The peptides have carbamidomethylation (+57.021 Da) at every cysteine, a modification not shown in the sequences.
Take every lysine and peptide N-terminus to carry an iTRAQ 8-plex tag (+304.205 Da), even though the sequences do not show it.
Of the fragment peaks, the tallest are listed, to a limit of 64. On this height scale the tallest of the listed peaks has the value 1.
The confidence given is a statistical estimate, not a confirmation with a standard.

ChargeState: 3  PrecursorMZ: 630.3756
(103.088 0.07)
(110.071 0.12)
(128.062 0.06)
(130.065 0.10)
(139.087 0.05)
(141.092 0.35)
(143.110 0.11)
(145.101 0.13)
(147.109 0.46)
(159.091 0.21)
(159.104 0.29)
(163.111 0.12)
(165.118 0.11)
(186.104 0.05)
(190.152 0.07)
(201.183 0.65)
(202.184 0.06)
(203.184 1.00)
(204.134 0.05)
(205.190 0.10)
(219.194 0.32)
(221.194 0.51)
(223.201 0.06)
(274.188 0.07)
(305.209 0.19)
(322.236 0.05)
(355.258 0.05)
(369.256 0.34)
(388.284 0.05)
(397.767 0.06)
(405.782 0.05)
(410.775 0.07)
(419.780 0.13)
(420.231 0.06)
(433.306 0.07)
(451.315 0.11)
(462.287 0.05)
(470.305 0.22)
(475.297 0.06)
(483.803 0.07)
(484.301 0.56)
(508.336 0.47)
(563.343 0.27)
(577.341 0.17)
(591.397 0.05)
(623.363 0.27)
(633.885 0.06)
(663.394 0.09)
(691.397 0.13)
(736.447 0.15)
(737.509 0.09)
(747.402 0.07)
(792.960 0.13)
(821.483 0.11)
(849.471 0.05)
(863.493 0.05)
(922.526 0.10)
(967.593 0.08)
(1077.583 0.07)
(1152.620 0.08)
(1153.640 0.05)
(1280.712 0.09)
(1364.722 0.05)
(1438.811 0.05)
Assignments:
451.315 y1
508.336 y2
623.363 y3
736.447 y4
922.526 y5
1152.620 y7
737.509 b1
369.256 b1++
419.780 b2++
967.593 b3
484.301 b3++
577.341 b4++
633.885 b5++
691.397 b6++
1438.811 b7
433.306 y1-H2O
410.775 b2-H2O++
475.297 b3-H2O++
159.091 imm(W)
305.209 cleaved tag
Shortlist:
* KTEWLDGK [almost certain, 99%]
Modified residues: only the fixed ones; Molecular formula: C65[13C]21H141N20[15N]3O23; Monoisotopic mass: 1888.1186 Da; Mass error: -7.2 ppm; Explained intensity: 34%; Cleavages seen: 7 of 7; Precursor neutral mass: 1888.105 Da; Cleavage: one end was not made by the enzyme; Order not shown by the fragments: none

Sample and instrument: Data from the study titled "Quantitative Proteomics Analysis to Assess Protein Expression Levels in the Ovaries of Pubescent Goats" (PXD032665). Organism of origin: Capra hircus. Sample conditions: strain: Anhui white goat; material: ovary; itraq mix: prepubertal and pubertal ovaries. The digestion used trypsin. Instrument used: Q Exactive HF.